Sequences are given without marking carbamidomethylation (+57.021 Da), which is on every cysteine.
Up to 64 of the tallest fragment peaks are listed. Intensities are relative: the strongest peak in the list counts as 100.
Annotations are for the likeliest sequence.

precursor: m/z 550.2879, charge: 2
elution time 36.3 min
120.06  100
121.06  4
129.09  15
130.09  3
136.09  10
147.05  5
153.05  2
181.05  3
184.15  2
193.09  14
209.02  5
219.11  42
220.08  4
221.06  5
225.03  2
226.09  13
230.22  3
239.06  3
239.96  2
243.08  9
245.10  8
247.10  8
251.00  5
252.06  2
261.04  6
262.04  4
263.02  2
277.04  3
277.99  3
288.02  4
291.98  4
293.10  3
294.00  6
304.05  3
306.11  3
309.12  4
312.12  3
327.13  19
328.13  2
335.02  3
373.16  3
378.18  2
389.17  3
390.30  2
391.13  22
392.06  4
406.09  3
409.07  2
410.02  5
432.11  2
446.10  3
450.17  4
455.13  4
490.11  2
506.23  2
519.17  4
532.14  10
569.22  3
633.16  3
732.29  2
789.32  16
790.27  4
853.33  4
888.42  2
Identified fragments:
m/z 147.05: y1 +K
m/z 294.00: y2 +M[Oxidation]
m/z 391.13: y3 +P
m/z 519.17: y4 +K
m/z 853.33: y7 +GYN
m/z 247.10: b2 +FV
m/z 304.05: b3 +G
m/z 129.09: y1-H2O
m/z 277.04: y2-NH3
m/z 373.16: y3-H2O
m/z 789.32: b7-NH3
m/z 219.11: a2
m/z 136.09: imm Y
m/z 392.06: y3 isotope
m/z 790.27: b7-NH3 isotope
Putative IDs:
1. FVGYNKPM[Oxidation]K (confident, 99%)
Modifications: oxidation on M8
Molecular formula: C51H78N12O13S
Precursor error: +7.3 ppm
Bonds covered: 6 of 8
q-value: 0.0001
Protein: Uncharacterized protein ORF125 (ORF125, F1D1E8)
Location: 189-197
Order not shown by the fragments: F1-V2, Y4-N5

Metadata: Organisms in this study: Vibrio cholerae O1 biovar El Tor str. N16961 and Vibrio phage ICP1_2006_E. Recorded for this sample: strain: ICP1_2006_Dha_E deltaCRISPR deltacas2-3; material: purified ICP1 virions; genotype: PLE-negative host; treatment: infection with ICP1_2006_Dha_E deltaCRISPR deltacas2-3 at MOI 2.5. The proteins underwent trypsin digestion. Recorded with HCD fragmentation (instrument: Orbitrap Fusion Lumos). Low-resolution MS/MS; allow 0.5 m/z on fragment masses.